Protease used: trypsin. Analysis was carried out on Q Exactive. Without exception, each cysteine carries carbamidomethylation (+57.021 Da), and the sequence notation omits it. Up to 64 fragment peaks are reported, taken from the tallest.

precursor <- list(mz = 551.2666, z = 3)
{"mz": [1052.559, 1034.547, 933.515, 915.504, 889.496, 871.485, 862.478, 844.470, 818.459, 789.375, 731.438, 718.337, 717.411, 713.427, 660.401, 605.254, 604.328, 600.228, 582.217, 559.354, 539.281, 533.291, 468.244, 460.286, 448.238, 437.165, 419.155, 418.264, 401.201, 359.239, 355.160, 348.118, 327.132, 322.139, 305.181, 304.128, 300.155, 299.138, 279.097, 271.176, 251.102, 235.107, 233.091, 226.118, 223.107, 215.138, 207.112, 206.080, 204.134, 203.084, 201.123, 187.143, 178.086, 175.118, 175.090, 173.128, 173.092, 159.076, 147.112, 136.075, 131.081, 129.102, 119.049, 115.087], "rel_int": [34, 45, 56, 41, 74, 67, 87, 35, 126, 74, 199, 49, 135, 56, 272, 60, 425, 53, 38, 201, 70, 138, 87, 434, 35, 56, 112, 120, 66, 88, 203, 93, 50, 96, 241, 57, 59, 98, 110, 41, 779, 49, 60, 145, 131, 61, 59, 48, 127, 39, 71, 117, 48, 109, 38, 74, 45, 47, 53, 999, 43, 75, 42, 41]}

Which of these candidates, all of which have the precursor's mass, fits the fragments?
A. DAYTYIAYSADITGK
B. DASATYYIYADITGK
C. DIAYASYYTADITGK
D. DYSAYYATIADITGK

DYSAYYATIADITGK, labeled D.

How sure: 99%
Peak identities: Y immonium (136.075) | a2 (251.102) | y6 (604.328) | y3 (305.181) | y5 (533.291) | y7 (717.411) | y2 (204.134) | y8 (818.459) | y4 (418.264) | int(TI-CO) (187.143) | b4-H2O (419.155) | b2 (279.097) | int(YY-CO) (299.138) | int(YSA) (322.139) | b3-H2O (348.118) | y1-H2O (129.102) | y9 (889.496) | y4-NH3^2 (201.123) | y9-H2O (871.485) | int(TIAD) (401.201) | int(TI) (215.138) | int(AY-CO) (207.112) | int(IAD) (300.155) | int(YSA-H2O) (304.128) | b4 (437.165) | y1 (147.112) | b5 (600.228) | int(YY) (327.132) | int(AY) (235.107) | int(SA) (159.076) | int(AT) (173.092) | y10-H2O (1034.547) | int(SA-CO) (131.081) | b5-H2O (582.217) | y10 (1052.559)
Probably co-isolated: YSPQEIAMATVTALR [z=3] - y1 (175.118) | y3 (359.239) | y4 (460.286) | y5 (559.354) | b5 (605.254) | y6 (660.401) | b6 (718.337) | y7 (731.438) | b7 (789.375) | y8 (862.478) | y9 (933.515)